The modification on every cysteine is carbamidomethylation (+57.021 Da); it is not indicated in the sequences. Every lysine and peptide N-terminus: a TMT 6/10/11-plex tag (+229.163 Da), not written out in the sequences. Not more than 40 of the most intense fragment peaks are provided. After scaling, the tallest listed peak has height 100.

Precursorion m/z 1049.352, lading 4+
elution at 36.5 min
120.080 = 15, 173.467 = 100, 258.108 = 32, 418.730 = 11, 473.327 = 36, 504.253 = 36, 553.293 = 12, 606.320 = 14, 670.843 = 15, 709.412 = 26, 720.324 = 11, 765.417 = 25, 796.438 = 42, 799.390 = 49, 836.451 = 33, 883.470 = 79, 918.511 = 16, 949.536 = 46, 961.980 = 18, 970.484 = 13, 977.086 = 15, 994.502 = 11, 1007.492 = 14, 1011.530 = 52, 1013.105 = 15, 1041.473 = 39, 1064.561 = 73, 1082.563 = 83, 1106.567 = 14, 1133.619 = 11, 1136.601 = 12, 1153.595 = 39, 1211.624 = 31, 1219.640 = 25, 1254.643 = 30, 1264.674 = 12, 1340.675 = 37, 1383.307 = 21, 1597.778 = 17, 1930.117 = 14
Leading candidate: HADPIEDVLPLPSGTTLLAASGNAISVLDLVAAKPLR picked at isotope +1 (toss-up); or HADPIEDVLPLPSGTTLLAASGN(+0.98)AISVLDLVAAKPLR (long shot)
The 1 Da shift has two readings: isotope or deamidation.
Observed mass: 4193.379 Da (M+1 peak)
What each peak is (first sequence): b7 2+ (504.253), b3 (553.293), y17 2+ (977.086), b7 (1007.492), b8 (1106.567), b9 (1219.640)

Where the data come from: Source organism: Thermochaetoides thermophila. Conditions of this sample: strain: CGMCC 3.17990; material: mycelium; medium: CCM medium; time: 3 days growth; temperature: 30, 50 and 55 °C mixed in one TMT set; fraction: 2. The peptides result from digestion with trypsin. MS/MS on Q Exactive Plus, fragmentation by HCD.